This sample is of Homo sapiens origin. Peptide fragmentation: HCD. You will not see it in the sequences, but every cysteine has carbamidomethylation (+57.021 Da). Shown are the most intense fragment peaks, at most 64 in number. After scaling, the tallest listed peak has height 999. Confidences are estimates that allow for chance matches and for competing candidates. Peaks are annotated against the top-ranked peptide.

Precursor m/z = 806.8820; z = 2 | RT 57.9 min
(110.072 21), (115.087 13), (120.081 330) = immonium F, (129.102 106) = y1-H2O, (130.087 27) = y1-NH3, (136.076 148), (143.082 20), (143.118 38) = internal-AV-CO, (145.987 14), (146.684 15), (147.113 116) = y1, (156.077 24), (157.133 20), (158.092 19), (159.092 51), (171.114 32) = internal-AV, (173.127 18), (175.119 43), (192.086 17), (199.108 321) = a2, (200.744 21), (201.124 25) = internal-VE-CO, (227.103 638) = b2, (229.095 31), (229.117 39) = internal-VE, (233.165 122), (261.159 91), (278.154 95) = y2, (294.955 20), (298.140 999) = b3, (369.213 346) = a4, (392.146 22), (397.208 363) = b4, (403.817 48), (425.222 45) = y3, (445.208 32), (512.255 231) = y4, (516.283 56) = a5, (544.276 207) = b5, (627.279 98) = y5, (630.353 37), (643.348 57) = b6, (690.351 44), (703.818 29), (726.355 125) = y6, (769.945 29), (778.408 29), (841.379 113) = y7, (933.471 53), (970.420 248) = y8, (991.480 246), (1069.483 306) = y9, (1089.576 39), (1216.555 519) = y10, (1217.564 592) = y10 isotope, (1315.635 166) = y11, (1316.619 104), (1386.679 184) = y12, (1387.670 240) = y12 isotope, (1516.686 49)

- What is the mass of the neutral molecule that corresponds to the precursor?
  Mass (neutral) 1611.749 Da, computed as (m/z − 1.00728) × 2.

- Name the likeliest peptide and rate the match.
  PEAVFVEDVDSFMK
Estimated confidence: confident